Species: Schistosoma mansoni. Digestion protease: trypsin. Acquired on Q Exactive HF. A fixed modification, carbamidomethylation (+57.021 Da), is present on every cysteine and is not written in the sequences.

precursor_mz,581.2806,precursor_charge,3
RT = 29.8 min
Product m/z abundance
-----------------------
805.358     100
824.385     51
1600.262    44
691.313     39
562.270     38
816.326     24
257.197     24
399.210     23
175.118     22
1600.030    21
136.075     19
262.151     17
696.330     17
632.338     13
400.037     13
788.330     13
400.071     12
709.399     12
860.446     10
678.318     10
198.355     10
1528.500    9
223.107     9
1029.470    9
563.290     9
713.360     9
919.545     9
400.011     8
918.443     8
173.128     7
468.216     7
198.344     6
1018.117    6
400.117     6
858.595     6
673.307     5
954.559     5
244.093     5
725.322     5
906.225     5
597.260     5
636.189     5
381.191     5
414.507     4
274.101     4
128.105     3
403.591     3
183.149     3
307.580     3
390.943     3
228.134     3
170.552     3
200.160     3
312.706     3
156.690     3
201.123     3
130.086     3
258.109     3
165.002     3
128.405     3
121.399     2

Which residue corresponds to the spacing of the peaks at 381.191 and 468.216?
The distance between the peaks is 87.025, which fits the residue mass of serine (S), 87.032.

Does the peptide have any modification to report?
No reportable modification.

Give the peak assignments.
- 175.118: y1
- 262.151: y2
- 399.210: y3
- 562.270: y4
- 691.313: y5
- 805.358: y6
- 918.443: y7
- 381.191: b4
- 468.216: b5
- 696.330: b7
- 824.385: b8
- 673.307: y5-H2O
- 788.330: y6-NH3
- 1029.470: y8-NH3
- 563.290: b6-H2O
- 678.318: b7-H2O
- 173.128: int SI-CO
- 201.123: int SI
- 228.134: int IN
- 244.093: int DQ
- 136.075: Y immonium

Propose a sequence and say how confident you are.
VGSHSIDQINEYHSR
Match confidence: 99%

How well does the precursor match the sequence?
The error is +1.2 ppm relative to the theoretical m/z of 581.2799.

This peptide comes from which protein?
Peptidase_M16 domain-containing protein (A0A5K4FEC2), residues 209 to 223; the same sequence is also encoded elsewhere (other genes: 1).